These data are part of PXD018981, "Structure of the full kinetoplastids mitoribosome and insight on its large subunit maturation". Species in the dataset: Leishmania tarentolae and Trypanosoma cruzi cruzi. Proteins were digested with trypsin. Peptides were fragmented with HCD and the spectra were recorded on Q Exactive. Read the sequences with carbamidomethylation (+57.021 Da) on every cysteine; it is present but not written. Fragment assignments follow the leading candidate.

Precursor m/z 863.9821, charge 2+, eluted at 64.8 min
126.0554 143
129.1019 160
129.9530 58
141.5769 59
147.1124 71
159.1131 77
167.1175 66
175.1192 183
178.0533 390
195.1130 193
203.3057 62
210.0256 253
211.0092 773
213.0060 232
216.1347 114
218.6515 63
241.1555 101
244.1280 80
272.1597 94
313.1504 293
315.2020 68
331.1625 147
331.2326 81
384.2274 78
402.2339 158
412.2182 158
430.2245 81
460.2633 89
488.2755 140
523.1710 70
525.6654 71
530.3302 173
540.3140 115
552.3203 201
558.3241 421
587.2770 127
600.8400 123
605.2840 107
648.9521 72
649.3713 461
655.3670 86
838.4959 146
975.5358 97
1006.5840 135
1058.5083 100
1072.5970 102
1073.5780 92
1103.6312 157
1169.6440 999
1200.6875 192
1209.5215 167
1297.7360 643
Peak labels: y1 +K 147.1124; y9 838.4959; y11 +PA 1006.5840; y12 +P 1103.6312; y12²⁺ 552.3203; y13 +P 1200.6875; y13²⁺ 600.8400; y14 +P 1297.7360; y14²⁺ 649.3713; b4 331.1625; b5 +V 430.2245; y1-H2O 129.1019; b4-H2O 313.1504; b5-H2O 412.2182; a2 159.1131; a5 402.2339; int. VSG 244.1280
Match: SVSGVPPPPAPPVGGAGRK
Assignment confidence: 0.90
Other candidates: nothing close
Elemental formula: C77H127N23O22
Calculated mass: 1725.9526 Da
Error: -1.7 ppm
Bond coverage: 7 of 18
Precursor neutral mass: 1725.950 Da